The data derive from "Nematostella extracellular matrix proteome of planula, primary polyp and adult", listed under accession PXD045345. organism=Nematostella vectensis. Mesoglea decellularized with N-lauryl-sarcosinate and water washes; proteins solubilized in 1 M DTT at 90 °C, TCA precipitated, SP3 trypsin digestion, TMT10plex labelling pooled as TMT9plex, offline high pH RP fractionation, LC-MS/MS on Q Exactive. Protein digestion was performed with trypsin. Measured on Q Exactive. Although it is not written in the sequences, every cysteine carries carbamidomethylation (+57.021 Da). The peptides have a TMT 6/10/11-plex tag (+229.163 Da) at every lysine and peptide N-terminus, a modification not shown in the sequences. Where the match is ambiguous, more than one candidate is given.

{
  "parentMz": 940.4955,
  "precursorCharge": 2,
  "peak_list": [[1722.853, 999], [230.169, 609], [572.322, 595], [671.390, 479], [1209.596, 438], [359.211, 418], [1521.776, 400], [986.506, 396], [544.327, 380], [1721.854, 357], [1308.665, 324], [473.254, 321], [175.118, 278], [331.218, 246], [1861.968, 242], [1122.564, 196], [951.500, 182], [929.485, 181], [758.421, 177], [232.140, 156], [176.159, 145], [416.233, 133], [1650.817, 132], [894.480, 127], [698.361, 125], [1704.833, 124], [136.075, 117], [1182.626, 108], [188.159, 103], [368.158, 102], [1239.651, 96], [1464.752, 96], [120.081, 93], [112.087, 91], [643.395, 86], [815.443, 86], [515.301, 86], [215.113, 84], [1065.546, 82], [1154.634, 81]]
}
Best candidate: EGGVVSGNGPVGFYVGR
Confidence: firm, 99%
Formula: C81[13C]4H131N22[15N]O25; Monoisotopic mass: 1878.9791 Da; Precursor error: -1.4 ppm; Matched intensity: 77%; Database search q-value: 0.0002; Residues the ladder does not order: P10-V11, F13-V15
Ions assigned:
  230.169 tag ion
  572.322 b4
  671.390 b5
  1209.596 y12
  359.211 b1
  1521.776 y16
  986.506 b9
  544.327 a4
  1308.665 y13
  473.254 b3
  175.118 y1
  331.218 a1
  1122.564 y11
  951.500 y9
  929.485 b8
  758.421 b6
  232.140 y2
  416.233 b2
  894.480 y8
  698.361 y6
  136.075 immonium Y
  1182.626 b11
  368.158 internal GFY
  1239.651 b12
  1464.752 y15
  120.081 immonium F
  112.087 immonium R-NH3
  643.395 a5
  815.443 b7
  215.113 y2-NH3
  1065.546 y10
  1154.634 a11